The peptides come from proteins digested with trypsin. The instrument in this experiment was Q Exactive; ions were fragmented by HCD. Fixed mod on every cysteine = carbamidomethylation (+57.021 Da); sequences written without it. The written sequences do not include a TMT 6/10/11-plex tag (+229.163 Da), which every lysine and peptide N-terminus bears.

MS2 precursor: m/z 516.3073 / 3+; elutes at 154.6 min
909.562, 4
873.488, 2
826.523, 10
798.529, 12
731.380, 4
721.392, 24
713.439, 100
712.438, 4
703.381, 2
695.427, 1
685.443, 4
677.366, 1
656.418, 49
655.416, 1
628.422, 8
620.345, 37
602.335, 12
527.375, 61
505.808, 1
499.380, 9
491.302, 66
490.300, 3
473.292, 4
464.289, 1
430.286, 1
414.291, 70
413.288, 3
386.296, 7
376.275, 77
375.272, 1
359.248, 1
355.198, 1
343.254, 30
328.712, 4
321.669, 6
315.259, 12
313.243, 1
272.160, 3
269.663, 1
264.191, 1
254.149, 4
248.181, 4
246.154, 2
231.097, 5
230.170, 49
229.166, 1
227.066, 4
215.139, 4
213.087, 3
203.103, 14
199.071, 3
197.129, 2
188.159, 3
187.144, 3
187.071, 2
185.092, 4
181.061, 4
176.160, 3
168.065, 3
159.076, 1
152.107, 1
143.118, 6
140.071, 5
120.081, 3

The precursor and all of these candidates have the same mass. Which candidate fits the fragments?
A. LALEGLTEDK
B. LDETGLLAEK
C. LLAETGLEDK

Best fit: A

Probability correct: 0.99
Labelled peaks: internal-EG-CO (159.076); internal-EG (187.071); internal-LT-CO (187.144); internal-LT-H2O (197.129); internal-TE-CO (203.103); internal-TE-H2O (213.087); internal-LT (215.139); tag ion (230.170); internal-TE (231.097); y2^2 (246.154); internal-GLT-H2O (254.149); internal-GLT (272.160); a1 (315.259); b1 (343.254); y1-NH3 (359.248); y1 (376.275); a2 (386.296); b2 (414.291); y2-H2O (473.292); y2 (491.302); a3 (499.380); b3 (527.375); y3-H2O (602.335); y3 (620.345); a4 (628.422); b4 (656.418); a5 (685.443); b5-H2O (695.427); y4-H2O (703.381); b5 (713.439); y4 (721.392); a6 (798.529); b6 (826.523); y6-H2O (873.488); b7-H2O (909.562)